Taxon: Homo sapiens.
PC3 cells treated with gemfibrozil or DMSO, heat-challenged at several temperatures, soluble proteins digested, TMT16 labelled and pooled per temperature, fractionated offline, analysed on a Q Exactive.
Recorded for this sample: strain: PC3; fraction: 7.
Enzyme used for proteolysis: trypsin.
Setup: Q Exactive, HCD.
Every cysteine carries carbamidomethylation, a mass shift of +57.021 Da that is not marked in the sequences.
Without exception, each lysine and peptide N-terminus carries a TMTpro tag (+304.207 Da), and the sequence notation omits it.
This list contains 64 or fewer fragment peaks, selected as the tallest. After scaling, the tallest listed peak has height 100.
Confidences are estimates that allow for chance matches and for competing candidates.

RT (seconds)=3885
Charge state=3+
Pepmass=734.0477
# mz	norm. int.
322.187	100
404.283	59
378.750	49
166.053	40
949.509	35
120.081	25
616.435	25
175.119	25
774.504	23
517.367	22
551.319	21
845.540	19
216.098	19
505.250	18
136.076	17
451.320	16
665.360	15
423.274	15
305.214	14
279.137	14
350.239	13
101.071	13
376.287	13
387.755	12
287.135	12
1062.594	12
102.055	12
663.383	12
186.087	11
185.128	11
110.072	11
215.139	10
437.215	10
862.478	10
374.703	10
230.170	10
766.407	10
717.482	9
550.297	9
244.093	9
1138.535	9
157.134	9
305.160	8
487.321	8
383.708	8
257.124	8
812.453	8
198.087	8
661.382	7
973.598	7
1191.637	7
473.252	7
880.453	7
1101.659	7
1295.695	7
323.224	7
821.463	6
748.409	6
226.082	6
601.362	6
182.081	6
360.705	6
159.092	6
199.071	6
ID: VM[Oxidation]NTNEEISQAILDFR (confidence 0.99)
Calculated mass: 2199.1166 Da
Error: +2.1 ppm
Intensity explained: 54%
Backbone bonds with an ion: 14 of 15
From protein: Pirin (PIR, O00625)
Protein positions: 257-272
Taxon: Homo sapiens
Cleavage: one end was not made by the enzyme
Peaks accounted for:
y2	322.187
b1	404.283
y8	949.509
Imm-F	120.081
y1	175.119
b2	551.319
int. NT	216.098
b3	665.360
intact tag	305.214
Imm-Q	101.071
a1	376.287
int. SQA	287.135
y9	1062.594
Imm-E	102.055
y5	663.383
int. AI	185.128
y3	437.215
y7	862.478
b4	766.407
y4	550.297
int. NE	244.093
b7	1138.535
int. AI-CO	157.134
y2-NH3	305.160
b2-CH4SO	487.321
int. NT-H2O	198.087
y10	1191.637
b5	880.453
int. NE-H2O	226.082
b3-CH4SO	601.362